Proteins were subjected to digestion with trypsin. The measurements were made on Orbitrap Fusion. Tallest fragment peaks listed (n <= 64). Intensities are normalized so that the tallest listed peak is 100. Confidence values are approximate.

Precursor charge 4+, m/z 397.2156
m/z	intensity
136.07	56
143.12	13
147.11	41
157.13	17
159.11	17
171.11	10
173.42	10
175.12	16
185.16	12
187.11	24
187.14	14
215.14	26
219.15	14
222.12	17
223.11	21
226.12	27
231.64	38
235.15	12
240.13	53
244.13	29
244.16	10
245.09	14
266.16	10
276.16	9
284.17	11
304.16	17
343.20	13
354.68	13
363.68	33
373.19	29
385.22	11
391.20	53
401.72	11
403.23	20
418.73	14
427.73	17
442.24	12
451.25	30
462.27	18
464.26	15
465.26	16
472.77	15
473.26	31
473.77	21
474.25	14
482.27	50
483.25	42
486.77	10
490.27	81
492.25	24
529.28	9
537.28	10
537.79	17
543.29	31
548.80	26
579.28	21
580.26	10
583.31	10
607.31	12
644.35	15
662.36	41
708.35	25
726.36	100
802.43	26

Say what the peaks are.
147.11  y1+ +K
284.17  y2+ +H
385.22  y3+ +T
482.27  y4+ +P
726.36  y6+ +PM(ox)
363.68  y6++
427.73  y7++ +K
492.25  y8++ +E
548.80  y9++ +I
244.13  b2+ +DK
391.20  b3+ +F
490.27  b4+ +V
266.16  y2-H2O+
464.26  y4-H2O+
662.36  y6-CH4SO+
708.35  y6-H2O+
354.68  y6-H2O++
418.73  y7-H2O++
483.25  y8-H2O++
226.12  b2-H2O+
373.19  b3-H2O+
462.27  a4+
245.09  PM(ox) internal

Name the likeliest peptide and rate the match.
DKFVIEKPM(ox)PTHK [0.99]